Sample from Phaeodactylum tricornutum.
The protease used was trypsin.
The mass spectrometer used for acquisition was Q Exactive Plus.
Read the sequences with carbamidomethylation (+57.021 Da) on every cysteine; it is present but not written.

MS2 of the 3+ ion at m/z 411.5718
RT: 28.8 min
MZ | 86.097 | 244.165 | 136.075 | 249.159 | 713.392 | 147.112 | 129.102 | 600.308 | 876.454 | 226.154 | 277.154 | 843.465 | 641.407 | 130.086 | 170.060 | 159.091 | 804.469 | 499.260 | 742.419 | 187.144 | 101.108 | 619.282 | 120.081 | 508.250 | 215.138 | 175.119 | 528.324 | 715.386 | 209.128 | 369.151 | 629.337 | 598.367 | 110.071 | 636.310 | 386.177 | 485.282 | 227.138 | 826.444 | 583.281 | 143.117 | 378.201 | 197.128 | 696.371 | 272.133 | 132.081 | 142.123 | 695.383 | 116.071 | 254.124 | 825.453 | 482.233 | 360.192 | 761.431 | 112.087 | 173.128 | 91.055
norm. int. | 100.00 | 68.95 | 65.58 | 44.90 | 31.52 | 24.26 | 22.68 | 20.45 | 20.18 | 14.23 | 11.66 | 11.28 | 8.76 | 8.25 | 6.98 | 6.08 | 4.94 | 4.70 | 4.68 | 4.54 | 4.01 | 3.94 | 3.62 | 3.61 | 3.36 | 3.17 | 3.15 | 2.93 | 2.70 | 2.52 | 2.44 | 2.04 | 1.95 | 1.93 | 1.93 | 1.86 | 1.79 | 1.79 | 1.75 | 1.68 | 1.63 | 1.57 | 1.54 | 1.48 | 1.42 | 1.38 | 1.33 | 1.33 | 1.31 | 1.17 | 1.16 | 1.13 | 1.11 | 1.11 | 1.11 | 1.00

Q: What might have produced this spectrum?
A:
* IYITLNRDPK, probability 0.99

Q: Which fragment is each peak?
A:
86.097 → imm(L/I)
101.108 → imm(K)
112.087 → imm(R-NH3)
129.102 → y1-H2O
130.086 → y1-NH3
136.075 → imm(Y)
147.112 → y1
187.144 → int IT-CO
197.128 → int IT-H2O
215.138 → int IT
226.154 → y2-H2O
227.138 → y2-NH3
244.165 → y2
249.159 → a2
272.133 → int RD
277.154 → b2
360.192 → int YIT-H2O
378.201 → int YIT
386.177 → int NRD
485.282 → int TLNR
499.260 → int LNRD
629.337 → y5
742.419 → y6
825.453 → y7-H2O
826.444 → y7-NH3
843.465 → y7

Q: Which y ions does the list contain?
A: y1, y2, y5, y6 and y7.

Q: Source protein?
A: Clathrin heavy chain (CHC, B7G4Y3), residues 869 to 878.

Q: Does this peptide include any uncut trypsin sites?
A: Yes, 1; the enzyme did not cut after R7.